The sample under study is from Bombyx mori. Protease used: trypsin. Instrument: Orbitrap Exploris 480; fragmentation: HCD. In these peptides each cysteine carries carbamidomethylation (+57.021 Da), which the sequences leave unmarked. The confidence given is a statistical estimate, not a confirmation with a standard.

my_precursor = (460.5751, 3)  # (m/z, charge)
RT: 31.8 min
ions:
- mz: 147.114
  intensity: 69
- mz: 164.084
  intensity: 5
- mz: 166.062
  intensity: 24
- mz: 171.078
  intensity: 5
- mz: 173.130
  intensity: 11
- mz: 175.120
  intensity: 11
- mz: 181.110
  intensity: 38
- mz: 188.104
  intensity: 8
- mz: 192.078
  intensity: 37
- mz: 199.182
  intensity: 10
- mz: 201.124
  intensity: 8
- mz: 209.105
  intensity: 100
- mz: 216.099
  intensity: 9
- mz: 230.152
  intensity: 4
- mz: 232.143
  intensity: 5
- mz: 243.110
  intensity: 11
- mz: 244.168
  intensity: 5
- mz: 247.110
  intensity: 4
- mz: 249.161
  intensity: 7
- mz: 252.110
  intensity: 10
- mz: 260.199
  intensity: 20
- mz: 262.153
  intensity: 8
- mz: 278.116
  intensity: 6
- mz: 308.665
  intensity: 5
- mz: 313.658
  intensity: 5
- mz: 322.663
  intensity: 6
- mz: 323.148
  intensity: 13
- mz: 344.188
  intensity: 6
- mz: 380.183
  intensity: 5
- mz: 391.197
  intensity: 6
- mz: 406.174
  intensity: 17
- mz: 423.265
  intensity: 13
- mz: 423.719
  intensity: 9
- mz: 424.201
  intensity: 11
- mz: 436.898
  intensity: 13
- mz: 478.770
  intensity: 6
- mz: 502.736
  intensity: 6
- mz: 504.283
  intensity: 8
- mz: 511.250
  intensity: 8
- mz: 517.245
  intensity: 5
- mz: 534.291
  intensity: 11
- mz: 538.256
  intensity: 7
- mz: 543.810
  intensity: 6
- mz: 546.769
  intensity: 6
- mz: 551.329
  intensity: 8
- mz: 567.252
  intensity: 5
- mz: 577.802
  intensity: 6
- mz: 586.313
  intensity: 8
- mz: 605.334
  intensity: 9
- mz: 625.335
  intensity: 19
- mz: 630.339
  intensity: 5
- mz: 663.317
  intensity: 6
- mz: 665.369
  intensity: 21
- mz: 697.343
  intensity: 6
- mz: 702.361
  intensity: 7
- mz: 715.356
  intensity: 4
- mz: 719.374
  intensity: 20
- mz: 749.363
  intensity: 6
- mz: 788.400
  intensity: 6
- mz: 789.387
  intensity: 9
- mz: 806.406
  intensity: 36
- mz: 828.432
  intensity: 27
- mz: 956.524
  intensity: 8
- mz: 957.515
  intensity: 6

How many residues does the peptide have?
11 residues in total.

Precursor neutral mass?
1378.703 Da, calculated as (m/z − 1.00728) × 3.

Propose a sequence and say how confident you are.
{"AHNTKYNQYLK": "secure"}

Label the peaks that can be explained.
147.114 y1, 181.110 a2, 188.104 NT-CO internal, 209.105 b2, 216.099 NT internal, 230.152 TK internal, 243.110 NQ internal, 252.110 HN internal, 260.199 y2, 278.116 YN internal, 323.148 b3, 406.174 YNQ internal, 423.265 y3, 424.201 b4, 436.898 y10 3+, 478.770 y7 2+, 534.291 y4-NH3, 551.329 y4, 577.802 y9-NH3 2+, 586.313 y9 2+, 665.369 y5, 697.343 b6-H2O, 715.356 b6, 828.432 y6, 956.524 y7
Probably mixed in: ISNTLESR (2+, m/z 460.25): 175.120 y1, 201.124 b2, 262.153 y2, 391.197 y3, 504.283 y4, 605.334 y5, 719.374 y6, 806.406 y7